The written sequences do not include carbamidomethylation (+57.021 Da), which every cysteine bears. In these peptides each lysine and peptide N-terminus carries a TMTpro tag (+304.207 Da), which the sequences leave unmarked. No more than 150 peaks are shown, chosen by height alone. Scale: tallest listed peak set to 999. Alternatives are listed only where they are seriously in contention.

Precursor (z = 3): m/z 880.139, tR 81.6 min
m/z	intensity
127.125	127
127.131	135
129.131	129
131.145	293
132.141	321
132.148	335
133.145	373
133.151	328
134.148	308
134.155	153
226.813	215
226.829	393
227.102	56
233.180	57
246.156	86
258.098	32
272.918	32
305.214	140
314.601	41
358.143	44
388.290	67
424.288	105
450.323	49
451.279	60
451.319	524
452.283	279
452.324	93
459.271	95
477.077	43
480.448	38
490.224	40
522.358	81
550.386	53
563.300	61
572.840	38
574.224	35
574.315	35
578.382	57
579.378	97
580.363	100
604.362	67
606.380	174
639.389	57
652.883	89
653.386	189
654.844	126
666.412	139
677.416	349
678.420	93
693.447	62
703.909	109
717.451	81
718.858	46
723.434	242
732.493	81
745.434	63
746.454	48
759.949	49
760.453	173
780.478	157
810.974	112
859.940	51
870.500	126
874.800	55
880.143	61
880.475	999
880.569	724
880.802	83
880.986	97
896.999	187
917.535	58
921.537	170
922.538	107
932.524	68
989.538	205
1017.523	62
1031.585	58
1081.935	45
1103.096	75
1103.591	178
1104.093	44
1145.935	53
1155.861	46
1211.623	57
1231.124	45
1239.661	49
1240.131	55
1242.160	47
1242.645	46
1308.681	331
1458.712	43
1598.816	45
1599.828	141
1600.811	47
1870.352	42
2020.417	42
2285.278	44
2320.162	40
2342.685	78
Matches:
1. STLAPFPEMSELNHSLEK	99%
Chemical formula: C105[13C]14H190N24[15N]4O36S
Calculated monoisotopic mass: 2637.3969 Da
Share of listed intensity explained: 38%
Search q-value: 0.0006
Protein: Corrinoid adenosyltransferase (Bd1602, Q6MMM3)
Residues: 62-79
Species: Bdellovibrio bacteriovorus
Assigned peaks: 451.319: y_1; 133.145: reporter ion; 677.416: b_4; 132.148: reporter ion; 133.151: reporter ion; 132.141: reporter ion; 134.148: reporter ion; 131.145: reporter ion; 606.380: b_3; 921.537: b_6; 780.478: y_4; 134.155: reporter ion; 305.214: whole tag; 127.131: reporter ion; 129.131: reporter ion; 127.125: reporter ion; 922.538: b_6 iso1; 580.363: y_2; 459.271: y_5(2+); 452.324: y_1 iso1; 678.420: b_4 iso1; 693.447: y_3; 880.143: precursor(3+); 1031.585: y_6; 917.535: y_5; 578.382: a_3; 358.143: PEM internal; 572.840: y_7(2+)

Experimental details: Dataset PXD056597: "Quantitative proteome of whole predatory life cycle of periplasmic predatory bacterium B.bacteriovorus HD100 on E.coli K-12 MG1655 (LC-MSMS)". Sample origin: Bdellovibrio bacteriovorus HD100. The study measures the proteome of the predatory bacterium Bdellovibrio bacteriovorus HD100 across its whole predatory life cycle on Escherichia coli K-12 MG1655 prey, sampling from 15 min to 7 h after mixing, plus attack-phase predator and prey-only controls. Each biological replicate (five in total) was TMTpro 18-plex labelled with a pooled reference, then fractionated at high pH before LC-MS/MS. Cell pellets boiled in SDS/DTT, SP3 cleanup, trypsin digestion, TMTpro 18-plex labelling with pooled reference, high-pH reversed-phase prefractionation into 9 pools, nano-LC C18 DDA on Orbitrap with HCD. The sample: strain: HD100 and K-12 MG1655; material: cell pellet; genotype: wild type; medium: Ca/HEPES buffer. Digested with trypsin. Measurements were performed with Orbitrap Fusion Lumos as the instrument.